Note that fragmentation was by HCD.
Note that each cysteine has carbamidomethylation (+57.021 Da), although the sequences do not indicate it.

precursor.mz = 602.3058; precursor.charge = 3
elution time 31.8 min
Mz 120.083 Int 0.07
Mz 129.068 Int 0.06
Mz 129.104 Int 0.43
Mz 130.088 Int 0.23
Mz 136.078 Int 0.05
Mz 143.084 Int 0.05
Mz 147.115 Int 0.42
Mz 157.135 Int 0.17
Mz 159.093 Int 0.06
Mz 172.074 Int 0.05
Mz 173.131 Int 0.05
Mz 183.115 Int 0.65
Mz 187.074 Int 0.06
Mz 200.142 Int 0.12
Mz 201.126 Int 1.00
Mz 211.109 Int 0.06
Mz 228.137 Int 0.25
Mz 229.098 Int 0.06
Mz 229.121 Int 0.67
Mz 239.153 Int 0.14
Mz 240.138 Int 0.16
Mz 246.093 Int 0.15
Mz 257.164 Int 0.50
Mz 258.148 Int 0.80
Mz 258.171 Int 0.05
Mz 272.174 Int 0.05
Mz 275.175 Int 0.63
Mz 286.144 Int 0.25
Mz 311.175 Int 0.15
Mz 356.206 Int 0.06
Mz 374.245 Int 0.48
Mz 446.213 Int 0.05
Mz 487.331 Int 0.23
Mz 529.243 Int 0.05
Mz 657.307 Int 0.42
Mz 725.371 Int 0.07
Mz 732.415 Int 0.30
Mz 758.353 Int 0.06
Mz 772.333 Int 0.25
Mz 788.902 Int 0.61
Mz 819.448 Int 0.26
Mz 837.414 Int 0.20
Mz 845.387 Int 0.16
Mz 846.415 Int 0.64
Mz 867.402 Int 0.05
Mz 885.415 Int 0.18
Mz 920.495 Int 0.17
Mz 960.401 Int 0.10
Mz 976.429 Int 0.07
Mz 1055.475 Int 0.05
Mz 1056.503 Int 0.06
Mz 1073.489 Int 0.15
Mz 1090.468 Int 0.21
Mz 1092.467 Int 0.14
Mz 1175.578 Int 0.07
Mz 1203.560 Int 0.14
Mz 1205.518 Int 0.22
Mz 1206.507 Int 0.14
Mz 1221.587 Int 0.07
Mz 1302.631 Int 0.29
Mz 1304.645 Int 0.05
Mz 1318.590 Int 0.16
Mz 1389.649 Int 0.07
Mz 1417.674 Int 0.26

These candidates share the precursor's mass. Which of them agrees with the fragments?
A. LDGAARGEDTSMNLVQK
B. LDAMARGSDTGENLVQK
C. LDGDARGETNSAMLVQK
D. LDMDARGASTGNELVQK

The answer is A. Matched b and y ions: 15 for A, 8 for B, 9 for C and 8 for D.

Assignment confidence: very strong
Ions assigned: 147.115 -> y1, 275.175 -> y2, 374.245 -> y3, 487.331 -> y4, 732.415 -> y6, 819.448 -> y7, 920.495 -> y8, 1221.587 -> y11, 788.902 -> y15^2, 846.415 -> y16^2, 229.121 -> b2, 286.144 -> b3, 885.415 -> b9, 1073.489 -> b11, 1318.590 -> b13, 129.104 -> y1-H2O, 130.088 -> y1-NH3, 257.164 -> y2-H2O, 837.414 -> y16-H2O^2, 211.109 -> b2-H2O, 867.402 -> b9-H2O, 1055.475 -> b11-H2O, 201.126 -> a2, 258.148 -> a3, 129.068 -> int GA, 143.084 -> int AA, 187.074 -> int GE, 200.142 -> int NL-CO, 228.137 -> int NL, 246.093 -> int MN, 356.206 -> int GAAR, 446.213 -> int SMNL